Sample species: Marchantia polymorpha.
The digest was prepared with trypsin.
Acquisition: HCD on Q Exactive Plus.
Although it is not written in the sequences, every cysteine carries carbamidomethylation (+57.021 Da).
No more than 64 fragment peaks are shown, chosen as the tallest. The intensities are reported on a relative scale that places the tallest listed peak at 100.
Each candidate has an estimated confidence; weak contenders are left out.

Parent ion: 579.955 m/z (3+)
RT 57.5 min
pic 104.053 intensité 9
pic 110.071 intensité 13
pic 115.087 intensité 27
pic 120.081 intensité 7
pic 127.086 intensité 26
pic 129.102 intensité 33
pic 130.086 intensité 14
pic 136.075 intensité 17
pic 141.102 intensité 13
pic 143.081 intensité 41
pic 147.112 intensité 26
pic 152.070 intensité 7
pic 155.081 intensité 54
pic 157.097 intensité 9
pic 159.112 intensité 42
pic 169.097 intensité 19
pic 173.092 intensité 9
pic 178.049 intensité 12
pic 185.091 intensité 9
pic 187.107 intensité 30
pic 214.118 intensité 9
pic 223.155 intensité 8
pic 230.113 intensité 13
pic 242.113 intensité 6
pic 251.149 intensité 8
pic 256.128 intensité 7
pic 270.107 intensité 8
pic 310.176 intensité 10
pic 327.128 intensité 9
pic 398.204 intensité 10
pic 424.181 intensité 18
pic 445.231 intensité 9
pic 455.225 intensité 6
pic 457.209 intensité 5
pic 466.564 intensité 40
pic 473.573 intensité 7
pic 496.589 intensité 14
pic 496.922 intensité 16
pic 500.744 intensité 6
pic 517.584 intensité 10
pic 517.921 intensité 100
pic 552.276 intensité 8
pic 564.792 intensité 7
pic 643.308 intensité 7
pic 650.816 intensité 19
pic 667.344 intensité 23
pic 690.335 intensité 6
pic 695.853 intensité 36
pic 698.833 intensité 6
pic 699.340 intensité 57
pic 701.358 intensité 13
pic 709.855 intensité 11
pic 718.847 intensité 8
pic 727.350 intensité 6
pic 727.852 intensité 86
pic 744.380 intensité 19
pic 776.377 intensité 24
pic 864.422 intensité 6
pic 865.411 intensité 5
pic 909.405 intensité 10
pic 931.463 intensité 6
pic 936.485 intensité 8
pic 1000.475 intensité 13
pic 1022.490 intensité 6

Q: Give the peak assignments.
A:
M immonium 104.053
y1-18 129.102
y1-17 130.086
Y immonium 136.075
y1 147.112
a2 159.112
b2-18 169.097
b2 187.107
internal SPG 242.113
internal PGD 270.107
y2 310.176
internal GPGD 327.128
internal PGDK 398.204
internal PGPGD 424.181
y3 457.209
y8(2+) 500.744
y14(3+) 517.921
internal PGPGDK 552.276
y9(2+) 564.792
y5 643.308
y11(2+) 650.816
y12-64(2+) 667.344
y12-18(2+) 690.335
y13-64(2+) 695.853
y12(2+) 699.340
y13-18(2+) 718.847
y13(2+) 727.852
y14-64(2+) 744.380
y14(2+) 776.377
y8-64 936.485
y8 1000.475

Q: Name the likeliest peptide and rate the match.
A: VSPGPGDKPM(+15.99)ISVM(+15.99)YK
Probability correct: 99%